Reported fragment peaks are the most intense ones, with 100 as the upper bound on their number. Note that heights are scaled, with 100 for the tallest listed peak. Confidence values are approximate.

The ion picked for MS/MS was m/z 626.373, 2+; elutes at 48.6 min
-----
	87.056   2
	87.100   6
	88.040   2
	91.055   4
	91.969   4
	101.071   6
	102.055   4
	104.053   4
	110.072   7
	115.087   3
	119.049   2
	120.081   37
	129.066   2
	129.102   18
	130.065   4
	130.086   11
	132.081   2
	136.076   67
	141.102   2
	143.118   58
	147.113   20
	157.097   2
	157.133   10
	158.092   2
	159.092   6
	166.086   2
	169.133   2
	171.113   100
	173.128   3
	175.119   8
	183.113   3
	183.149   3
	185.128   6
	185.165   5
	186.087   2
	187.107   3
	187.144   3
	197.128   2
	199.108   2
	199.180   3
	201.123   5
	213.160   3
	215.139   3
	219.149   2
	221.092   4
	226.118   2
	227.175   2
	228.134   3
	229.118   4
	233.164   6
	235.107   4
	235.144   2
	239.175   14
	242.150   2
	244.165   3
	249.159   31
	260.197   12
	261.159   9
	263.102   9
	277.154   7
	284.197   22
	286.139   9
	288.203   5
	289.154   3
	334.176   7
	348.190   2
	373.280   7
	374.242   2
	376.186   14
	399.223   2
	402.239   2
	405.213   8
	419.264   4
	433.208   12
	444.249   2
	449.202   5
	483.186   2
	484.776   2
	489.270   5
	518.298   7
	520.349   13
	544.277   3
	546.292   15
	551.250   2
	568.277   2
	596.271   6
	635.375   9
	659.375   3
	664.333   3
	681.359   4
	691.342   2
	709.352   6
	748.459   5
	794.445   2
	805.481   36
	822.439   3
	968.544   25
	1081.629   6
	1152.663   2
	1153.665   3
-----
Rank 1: VALYGIDFLIK
Conf.: firm
Alternatives: nothing close
Modifications: none | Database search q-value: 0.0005
Peak identities:
y1+: 147.11
y2+: 260.20
y3+: 373.28
y4+: 520.35
y5+: 635.38
y6+: 748.46
y7+: 805.48
y8+: 968.54
y8++: 484.78
y9+: 1081.63
y10+: 1152.66
b2+: 171.11
b3+: 284.20
y1-H2O+: 129.10
y1-NH3+: 130.09
a2+: 143.12
internal AL-CO: 157.13
internal AL: 185.13
internal LI-CO: 199.18
internal ID-CO: 201.12
internal YG: 221.09
internal LI: 227.18
internal ID: 229.12
internal FL-CO: 233.16
internal DF-CO: 235.11
internal LY-CO: 249.16
internal FL: 261.16
internal DF: 263.10
internal LY: 277.15
internal GID: 286.14
internal LYG: 334.18
internal ALY: 348.19
internal FLI: 374.24
internal IDF: 376.19
internal ALYG: 405.21
internal GIDF: 433.21
internal YGID: 449.20
internal IDFL: 489.27
imm. D: 88.04
imm. F: 120.08
imm. Y: 136.08
y10+ isotope: 1153.67

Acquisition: The digest was prepared with trypsin. The fragmentation method was HCD, and the measurements were made on Q Exactive.